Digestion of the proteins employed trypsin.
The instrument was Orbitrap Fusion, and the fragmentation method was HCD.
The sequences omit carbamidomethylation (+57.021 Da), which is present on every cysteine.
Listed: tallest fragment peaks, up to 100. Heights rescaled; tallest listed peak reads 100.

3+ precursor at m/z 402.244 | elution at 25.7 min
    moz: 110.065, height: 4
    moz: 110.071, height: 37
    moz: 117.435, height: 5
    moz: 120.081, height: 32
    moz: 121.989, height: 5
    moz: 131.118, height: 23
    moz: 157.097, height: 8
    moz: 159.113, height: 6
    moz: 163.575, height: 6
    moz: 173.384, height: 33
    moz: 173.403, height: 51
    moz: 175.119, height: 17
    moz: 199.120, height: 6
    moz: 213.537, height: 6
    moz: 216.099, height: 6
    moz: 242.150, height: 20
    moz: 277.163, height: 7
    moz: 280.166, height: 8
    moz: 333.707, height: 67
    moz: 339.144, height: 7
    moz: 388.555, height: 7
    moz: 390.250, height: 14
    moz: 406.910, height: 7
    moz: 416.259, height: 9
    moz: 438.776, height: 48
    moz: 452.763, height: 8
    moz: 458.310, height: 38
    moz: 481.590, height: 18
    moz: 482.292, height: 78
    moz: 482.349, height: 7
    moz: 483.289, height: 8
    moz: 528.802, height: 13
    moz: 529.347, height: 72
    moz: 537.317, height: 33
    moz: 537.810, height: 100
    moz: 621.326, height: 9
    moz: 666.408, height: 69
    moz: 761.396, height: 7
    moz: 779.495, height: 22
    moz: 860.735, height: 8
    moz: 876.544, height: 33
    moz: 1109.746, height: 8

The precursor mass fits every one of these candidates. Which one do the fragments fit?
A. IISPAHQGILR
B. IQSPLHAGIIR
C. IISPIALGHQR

B, IQSPLHAGIIR. b and y ions that find a matching peak: 3 for A, 11 for B and 1 for C.

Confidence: very strong
Peak labels:
537.810 → y10-NH3++
482.292 → y9++
529.347 → y5+
666.408 → y6+
333.707 → y6++
438.776 → y8++
458.310 → y4+
110.071 → Imm-H
537.317 → y10-H2O++
876.544 → y8+
779.495 → y7+
242.150 → b2+
175.119 → y1+
390.250 → y7++
216.099 → int(QS)